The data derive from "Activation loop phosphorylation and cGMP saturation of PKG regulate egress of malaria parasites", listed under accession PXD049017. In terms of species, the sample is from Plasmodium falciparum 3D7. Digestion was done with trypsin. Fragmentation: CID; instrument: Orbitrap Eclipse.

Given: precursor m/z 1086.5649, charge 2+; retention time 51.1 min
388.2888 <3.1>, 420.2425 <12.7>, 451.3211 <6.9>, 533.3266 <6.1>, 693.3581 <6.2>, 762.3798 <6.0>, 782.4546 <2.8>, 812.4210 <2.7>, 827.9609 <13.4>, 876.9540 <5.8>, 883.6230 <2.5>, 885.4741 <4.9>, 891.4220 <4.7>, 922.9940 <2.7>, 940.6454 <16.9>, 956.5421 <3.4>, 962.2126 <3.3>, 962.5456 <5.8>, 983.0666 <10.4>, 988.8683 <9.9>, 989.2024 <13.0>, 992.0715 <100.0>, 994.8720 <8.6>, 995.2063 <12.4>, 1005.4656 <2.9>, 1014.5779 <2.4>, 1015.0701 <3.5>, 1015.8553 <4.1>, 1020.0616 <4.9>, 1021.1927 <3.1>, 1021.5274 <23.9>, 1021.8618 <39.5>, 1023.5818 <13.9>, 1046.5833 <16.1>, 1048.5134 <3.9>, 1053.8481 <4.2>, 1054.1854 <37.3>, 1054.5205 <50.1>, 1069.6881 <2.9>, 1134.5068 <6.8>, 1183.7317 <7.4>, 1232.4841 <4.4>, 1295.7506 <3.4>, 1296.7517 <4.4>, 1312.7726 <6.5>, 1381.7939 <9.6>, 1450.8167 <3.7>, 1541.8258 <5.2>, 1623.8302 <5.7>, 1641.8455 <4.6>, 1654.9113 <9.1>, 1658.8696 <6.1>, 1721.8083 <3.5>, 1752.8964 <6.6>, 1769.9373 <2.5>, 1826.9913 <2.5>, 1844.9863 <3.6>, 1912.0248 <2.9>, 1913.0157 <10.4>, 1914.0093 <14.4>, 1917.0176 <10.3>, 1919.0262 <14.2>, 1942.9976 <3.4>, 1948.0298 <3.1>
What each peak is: 451.3211 is y1; 883.6230 is y2; 940.6454 is y3; 1069.6881 is y4; 1183.7317 is y5; 1312.7726 is y6; 1752.8964 is y9; 876.9540 is y9^2+; 420.2425 is b1; 533.3266 is b2; 693.3581 is b3; 1232.4841 is b7; 1721.8083 is b9; 1295.7506 is y6-NH3; 1381.7939 is y7-H3PO4; 1541.8258 is y8-H3PO4; 1654.9113 is y9-H3PO4; 827.9609 is y9-H3PO4^2+; 762.3798 is b4-H3PO4; 891.4220 is b5-H3PO4; 1005.4656 is b6-H3PO4; 1134.5068 is b7-H3PO4; 1623.8302 is b9-H3PO4; 812.4210 is b9-H3PO4^2+; 1296.7517 is y6-NH3 iso1
Suggested sequence: (tmtpro)-DIC(cam)S(ph)ENEGK(tmtpro)K(tmtpro) - high, 99%
Modified residues: a TMTpro tag on the N-terminus, carbamidomethylation on C3, phosphorylation on S4, a TMTpro tag on K9 and a TMTpro tag on K10; Calculated mass: 2171.1115 Da; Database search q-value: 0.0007; Protein match: Hexose transporter 1 (HT1, Q7KWJ5); Position in protein: 7-16; Organism: Plasmodium falciparum; Measured neutral mass: 2171.115 Da